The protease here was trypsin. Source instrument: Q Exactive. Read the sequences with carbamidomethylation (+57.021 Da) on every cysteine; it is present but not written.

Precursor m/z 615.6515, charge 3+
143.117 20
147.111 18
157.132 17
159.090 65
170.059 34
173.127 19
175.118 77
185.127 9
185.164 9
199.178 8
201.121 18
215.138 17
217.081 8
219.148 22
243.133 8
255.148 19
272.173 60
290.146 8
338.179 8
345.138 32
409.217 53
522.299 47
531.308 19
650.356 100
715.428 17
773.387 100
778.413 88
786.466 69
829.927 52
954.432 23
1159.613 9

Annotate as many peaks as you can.
- 157.132: int. LA-CO
- 159.090: imm(W)
- 175.118: y1+
- 185.127: int. LA
- 272.173: a2+
- 338.179: y2+
- 409.217: y3+
- 522.299: y4+
- 650.356: y5+
- 773.387: y14++
- 778.413: y6+
- 829.927: y15++
- 954.432: b9+
- 1159.613: y11+

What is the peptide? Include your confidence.
WLDRN(deam)GGPGIQQLAYR - strong

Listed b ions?
b9.

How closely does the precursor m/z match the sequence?
The deviation from the calculated m/z of 615.6516 is -0.1 ppm.

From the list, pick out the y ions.
y1, y2, y3, y4, y5, y6, y11, y14 and y15.

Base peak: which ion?
Assignment for m/z 773.387: y14++, i.e. the last 14 residues (DRNGGPGIQQLAYR), charge 2+.